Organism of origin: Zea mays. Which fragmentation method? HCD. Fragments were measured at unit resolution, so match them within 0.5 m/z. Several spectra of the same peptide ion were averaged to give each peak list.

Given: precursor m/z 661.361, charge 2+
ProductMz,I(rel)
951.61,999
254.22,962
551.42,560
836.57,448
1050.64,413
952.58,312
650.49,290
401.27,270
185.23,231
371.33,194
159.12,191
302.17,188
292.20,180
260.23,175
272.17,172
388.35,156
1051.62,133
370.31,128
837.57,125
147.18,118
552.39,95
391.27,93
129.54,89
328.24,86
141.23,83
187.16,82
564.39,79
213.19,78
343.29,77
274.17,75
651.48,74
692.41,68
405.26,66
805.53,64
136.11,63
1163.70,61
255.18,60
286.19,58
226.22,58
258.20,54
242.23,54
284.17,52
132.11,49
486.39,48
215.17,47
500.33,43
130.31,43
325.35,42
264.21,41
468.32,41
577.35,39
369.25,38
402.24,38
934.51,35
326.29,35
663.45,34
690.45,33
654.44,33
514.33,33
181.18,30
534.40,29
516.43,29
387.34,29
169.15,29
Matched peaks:
147.18	y1
260.23	y2
388.35	y3
551.42	y4
650.49	y5
836.57	y6
951.61	y7
1050.64	y8
1163.70	y9
272.17	b3
371.33	b4
486.39	b5
242.23	y2-H2O
370.31	y3-H2O
534.40	y4-NH3
141.23	b2-H2O
254.22	b3-H2O
468.32	b5-H2O
654.44	b6-H2O
343.29	a4
136.11	immonium Y
552.39	y4 M+1
651.48	y5 M+1
837.57	y6 M+1
952.58	y7 M+1
1051.62	y8 M+1
Best match: GTLVDWVYQLK
Confidence: 99%
Calculated mass: 1320.7078 Da
Explained intensity: 68%
Bond coverage: 9 of 10